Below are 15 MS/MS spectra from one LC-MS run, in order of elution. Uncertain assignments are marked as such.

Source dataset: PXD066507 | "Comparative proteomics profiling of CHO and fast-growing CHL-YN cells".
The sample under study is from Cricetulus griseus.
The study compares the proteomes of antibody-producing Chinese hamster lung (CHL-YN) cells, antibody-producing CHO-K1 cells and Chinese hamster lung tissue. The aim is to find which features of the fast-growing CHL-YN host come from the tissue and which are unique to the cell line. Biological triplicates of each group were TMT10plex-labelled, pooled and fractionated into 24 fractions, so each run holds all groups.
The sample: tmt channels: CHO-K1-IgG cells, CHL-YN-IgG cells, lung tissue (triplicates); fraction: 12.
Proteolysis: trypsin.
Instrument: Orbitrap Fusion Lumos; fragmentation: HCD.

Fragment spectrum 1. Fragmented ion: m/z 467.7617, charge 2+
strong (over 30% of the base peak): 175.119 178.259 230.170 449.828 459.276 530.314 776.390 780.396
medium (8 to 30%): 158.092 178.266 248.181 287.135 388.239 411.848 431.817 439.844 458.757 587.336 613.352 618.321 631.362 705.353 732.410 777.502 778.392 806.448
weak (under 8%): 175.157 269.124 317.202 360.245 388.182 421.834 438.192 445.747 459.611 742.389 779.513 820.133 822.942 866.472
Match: [TMT6plex]-SAAATER
Match confidence: strong, 90%
Lower-ranked matches: nothing close
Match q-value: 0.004
Fragment assignments:
m/z 175.12: y1
m/z 530.31: b4
m/z 230.17: whole tag
m/z 459.28: b3
m/z 631.36: b5
m/z 388.24: b2
m/z 158.09: y1-NH3
m/z 613.35: b5-H2O
m/z 287.14: y2-NH3
m/z 458.76: precursor-H2O++
m/z 618.32: y6
m/z 388.18: y3-NH3
m/z 317.20: b1
m/z 360.25: a2
m/z 742.39: b6-H2O

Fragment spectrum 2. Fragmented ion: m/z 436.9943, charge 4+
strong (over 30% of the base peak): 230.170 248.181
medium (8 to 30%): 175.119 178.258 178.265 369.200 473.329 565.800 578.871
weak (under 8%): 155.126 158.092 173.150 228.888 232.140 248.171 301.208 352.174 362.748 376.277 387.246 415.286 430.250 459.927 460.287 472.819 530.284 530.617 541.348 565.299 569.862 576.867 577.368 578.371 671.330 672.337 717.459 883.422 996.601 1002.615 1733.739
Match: unidentified

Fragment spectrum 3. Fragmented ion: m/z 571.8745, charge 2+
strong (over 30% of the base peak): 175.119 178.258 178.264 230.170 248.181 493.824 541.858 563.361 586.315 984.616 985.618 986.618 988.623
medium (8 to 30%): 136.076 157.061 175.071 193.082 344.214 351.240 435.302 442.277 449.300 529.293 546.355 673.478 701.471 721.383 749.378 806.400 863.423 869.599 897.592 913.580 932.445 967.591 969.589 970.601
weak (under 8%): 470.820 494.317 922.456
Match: not identified

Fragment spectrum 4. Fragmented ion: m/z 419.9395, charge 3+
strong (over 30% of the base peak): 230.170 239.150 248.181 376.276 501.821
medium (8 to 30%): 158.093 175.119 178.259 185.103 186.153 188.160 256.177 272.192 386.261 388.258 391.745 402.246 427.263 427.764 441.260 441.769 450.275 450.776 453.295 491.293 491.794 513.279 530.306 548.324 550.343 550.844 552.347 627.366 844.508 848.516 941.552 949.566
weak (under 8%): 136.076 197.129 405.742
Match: unidentified

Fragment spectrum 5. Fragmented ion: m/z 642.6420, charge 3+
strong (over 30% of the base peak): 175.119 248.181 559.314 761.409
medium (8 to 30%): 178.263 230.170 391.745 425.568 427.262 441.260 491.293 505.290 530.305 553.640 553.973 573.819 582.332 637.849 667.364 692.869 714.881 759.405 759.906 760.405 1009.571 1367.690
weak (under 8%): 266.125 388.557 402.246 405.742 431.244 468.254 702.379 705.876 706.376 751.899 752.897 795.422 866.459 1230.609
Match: no peptide assigned

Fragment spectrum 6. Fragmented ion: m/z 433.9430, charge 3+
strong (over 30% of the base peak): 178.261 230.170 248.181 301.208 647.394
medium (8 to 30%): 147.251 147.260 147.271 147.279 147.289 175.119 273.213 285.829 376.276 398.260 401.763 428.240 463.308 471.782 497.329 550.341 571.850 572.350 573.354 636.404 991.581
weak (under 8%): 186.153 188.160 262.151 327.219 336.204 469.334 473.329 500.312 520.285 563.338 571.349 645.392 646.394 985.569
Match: [TMT6plex]-APVRPSSK[TMT6plex]
Match confidence: very strong, 99%
Lower-ranked matches: nothing close
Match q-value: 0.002
Fragment assignments:
m/z 230.17: whole tag
m/z 301.21: b1
m/z 647.39: y4
m/z 376.28: y1
m/z 550.34: y3
m/z 273.21: a1
m/z 463.31: y2
m/z 636.40: b4-NH3
m/z 497.33: b3
m/z 398.26: b2
m/z 327.22: b4++
m/z 500.31: y7++
m/z 469.33: a3

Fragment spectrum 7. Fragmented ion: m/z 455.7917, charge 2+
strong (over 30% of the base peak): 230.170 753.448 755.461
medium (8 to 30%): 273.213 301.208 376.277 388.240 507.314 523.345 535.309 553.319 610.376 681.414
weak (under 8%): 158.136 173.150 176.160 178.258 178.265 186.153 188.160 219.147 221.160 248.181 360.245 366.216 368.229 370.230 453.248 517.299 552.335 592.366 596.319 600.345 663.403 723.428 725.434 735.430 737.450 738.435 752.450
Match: none found

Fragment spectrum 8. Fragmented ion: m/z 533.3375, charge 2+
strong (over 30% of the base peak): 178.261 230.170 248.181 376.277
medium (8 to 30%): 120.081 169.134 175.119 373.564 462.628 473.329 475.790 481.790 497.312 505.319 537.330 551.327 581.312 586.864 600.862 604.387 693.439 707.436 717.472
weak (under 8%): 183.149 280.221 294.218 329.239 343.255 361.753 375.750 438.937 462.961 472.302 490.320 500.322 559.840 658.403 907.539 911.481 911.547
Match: unknown

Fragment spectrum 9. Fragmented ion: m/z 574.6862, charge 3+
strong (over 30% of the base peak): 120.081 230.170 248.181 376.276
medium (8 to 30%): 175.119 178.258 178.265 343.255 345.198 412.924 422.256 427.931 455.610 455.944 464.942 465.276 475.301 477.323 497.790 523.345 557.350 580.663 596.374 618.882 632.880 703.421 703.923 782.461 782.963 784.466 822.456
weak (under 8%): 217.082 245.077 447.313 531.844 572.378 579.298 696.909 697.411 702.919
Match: [TMT6plex]-DFSPEALK[TMT6plex]K[TMT6plex]
Match confidence: very weak, 30%
Lower-ranked matches: another sequence or form [moderate, 70%]
Fragment assignments:
m/z 230.17: whole tag
m/z 376.28: y1
m/z 120.08: F immonium
m/z 345.20: b1
m/z 572.38: y6++
m/z 579.30: b3

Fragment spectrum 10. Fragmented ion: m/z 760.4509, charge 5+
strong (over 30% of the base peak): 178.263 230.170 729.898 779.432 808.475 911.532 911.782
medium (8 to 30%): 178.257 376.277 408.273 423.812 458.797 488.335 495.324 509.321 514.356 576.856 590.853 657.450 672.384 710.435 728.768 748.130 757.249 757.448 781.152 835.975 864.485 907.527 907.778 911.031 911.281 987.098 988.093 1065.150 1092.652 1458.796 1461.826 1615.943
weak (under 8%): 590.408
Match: no peptide assigned

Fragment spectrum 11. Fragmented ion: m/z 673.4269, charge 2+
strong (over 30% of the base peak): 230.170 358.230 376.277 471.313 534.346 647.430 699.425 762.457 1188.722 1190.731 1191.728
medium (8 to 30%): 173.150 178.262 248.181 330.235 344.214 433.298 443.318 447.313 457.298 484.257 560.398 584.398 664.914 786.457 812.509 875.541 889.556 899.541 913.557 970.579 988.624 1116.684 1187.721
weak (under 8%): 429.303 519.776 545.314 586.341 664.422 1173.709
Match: [TMT6plex]-QLIDITGK[TMT6plex]
Match confidence: strong, 95%
Lower-ranked matches: nothing close
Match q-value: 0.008
Fragment assignments:
m/z 230.17: whole tag
m/z 699.43: b4
m/z 358.23: b1
m/z 647.43: y4
m/z 471.31: b2
m/z 376.28: y1
m/z 762.46: y5
m/z 534.35: y3
m/z 875.54: y6
m/z 433.30: y2
m/z 988.62: y7
m/z 330.24: a1
m/z 584.40: b3
m/z 812.51: b5
m/z 664.91: precursor-NH3++
m/z 970.58: b7
m/z 443.32: a2
m/z 913.56: b6
m/z 664.42: precursor-H2O++

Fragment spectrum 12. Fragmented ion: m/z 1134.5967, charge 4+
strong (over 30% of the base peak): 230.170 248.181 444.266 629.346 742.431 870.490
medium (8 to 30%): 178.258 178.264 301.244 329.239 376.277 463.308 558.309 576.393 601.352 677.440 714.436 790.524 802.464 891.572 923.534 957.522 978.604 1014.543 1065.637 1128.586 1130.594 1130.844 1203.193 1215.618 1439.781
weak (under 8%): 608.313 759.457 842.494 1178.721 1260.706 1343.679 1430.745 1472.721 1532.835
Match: unassigned

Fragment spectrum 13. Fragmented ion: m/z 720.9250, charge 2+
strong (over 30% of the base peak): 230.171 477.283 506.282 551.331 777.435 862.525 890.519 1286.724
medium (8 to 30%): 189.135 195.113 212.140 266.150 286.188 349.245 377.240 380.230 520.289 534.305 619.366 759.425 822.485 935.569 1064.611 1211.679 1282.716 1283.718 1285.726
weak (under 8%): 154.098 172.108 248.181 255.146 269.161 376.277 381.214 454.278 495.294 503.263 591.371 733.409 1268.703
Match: unassigned

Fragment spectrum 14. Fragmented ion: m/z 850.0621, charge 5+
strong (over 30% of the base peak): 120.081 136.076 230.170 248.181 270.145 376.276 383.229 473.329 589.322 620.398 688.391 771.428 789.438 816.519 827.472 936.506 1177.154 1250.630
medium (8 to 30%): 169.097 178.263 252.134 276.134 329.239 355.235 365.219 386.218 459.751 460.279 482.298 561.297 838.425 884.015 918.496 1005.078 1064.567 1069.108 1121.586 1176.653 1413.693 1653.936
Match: no confident match

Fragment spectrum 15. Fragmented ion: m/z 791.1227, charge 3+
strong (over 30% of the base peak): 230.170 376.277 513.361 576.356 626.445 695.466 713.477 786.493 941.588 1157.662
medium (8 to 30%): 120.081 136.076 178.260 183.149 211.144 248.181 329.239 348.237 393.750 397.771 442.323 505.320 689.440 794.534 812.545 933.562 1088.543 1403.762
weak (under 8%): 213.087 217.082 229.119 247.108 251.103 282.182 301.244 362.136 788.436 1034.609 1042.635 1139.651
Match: unknown